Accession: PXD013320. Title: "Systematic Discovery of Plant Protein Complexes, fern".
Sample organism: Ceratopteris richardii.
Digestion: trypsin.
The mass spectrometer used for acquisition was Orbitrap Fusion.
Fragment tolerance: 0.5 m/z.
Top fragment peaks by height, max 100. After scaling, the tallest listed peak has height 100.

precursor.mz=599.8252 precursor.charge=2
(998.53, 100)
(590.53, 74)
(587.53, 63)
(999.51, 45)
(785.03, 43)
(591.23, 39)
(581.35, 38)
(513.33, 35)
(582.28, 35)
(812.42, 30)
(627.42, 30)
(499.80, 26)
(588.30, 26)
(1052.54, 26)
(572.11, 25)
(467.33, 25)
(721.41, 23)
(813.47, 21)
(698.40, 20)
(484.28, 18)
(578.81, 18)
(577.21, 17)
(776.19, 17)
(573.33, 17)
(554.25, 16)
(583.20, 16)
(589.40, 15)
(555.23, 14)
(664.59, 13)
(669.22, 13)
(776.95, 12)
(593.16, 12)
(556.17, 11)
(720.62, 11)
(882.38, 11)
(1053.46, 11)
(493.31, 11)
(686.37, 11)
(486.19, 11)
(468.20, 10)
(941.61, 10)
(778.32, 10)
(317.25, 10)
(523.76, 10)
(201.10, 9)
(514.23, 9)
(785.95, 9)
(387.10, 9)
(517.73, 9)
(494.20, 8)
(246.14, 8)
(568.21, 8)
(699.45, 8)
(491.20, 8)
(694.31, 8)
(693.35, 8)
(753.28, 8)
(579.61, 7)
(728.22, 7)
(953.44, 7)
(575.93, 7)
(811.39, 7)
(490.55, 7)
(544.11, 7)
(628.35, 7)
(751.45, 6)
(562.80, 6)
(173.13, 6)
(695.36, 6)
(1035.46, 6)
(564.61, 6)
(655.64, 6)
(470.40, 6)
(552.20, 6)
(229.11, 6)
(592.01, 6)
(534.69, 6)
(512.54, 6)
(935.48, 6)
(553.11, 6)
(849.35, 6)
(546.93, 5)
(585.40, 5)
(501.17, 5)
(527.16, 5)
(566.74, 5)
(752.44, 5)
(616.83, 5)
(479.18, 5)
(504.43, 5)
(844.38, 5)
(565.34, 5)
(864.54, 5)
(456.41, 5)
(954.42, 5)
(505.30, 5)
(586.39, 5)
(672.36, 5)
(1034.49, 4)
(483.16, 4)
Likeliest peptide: SIGENANPVAVK 99%
Chemical formula: C51H87N15O18 | Cleavages seen: 9 of 11 | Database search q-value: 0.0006 | Protein: Photosystem I reaction center subunit II, chloroplastic (KP509_38G011300, A0A8T2Q1M8) | Location: 177-188 | Protein's organism: Ceratopteris richardii | Measured neutral mass: 1197.636 Da | Order not fixed by the main ion series: S1-I2, P8-V9
Matched peaks:
| m/z | ion |
|---|---|
| 173.13 | a2 |
| 201.10 | b2 |
| 229.11 | y2-NH3 |
| 246.14 | y2 |
| 317.25 | y3 |
| 387.10 | b4 |
| 483.16 | b5-H2O |
| 484.28 | b5-NH3 |
| 499.80 | y10++ |
| 501.17 | b5 |
| 513.33 | y5 |
| 514.23 | y5 isotope |
| 554.25 | b6-H2O |
| 590.53 | precursor-H2O++ |
| 627.42 | y6 |
| 628.35 | y6 isotope |
| 669.22 | b7-NH3 |
| 686.37 | b7 |
| 698.40 | y7 |
| 699.45 | y7 isotope |
| 812.42 | y8 |
| 882.38 | b9 |
| 935.48 | b10-H2O |
| 941.61 | y9 |
| 953.44 | b10 |
| 954.42 | b10 isotope |
| 998.53 | y10 |
| 999.51 | y10 isotope |
| 1034.49 | b11-H2O |
| 1035.46 | b11-NH3 |
| 1052.54 | b11 |
| 1053.46 | b11 isotope |